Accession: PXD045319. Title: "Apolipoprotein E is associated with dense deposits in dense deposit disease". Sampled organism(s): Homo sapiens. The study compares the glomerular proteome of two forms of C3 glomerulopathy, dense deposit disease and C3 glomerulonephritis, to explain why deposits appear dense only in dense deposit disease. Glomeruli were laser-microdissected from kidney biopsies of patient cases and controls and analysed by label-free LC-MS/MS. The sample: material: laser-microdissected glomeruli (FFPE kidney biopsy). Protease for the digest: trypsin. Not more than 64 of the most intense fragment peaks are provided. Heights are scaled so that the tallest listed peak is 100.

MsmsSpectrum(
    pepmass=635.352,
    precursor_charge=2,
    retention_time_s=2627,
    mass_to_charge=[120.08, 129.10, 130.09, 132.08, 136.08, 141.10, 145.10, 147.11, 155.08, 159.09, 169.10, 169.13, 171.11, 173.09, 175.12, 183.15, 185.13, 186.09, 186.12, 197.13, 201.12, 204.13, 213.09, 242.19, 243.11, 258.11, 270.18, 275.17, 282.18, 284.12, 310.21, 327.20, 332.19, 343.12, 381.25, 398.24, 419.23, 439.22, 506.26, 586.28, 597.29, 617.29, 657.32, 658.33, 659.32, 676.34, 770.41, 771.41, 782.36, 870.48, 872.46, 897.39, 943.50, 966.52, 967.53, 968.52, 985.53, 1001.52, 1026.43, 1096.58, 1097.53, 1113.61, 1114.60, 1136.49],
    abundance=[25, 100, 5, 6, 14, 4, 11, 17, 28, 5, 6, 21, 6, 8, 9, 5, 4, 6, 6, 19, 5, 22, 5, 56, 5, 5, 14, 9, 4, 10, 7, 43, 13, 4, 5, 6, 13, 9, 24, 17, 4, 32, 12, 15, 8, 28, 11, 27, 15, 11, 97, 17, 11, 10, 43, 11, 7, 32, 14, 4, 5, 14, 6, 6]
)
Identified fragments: y1+ +R = 175.12, y6+ = 676.34, y8+ +PV = 872.46, y9+ +A = 943.50, y11+ +LG = 1113.61, b2+ +(+57.02)-VL = 270.18, b3+ +G = 327.20, b4+ +A = 398.24, y6-H2O+ = 658.33, y6-NH3+ = 659.32, y11-NH3+ = 1096.58, a1+ = 129.10, a2+ = 242.19, int AP-CO = 141.10, int AP = 169.10, int PV-CO = 169.13, int LG = 171.11, int PV = 197.13, immonium F = 120.08
Candidate: (+57.02)-VLGAPVPAFEGR (prob. 90%)
Molecular formula: C58H92N16O16
Cleavages seen: 6 of 11
Precursor neutral mass: 1268.689 Da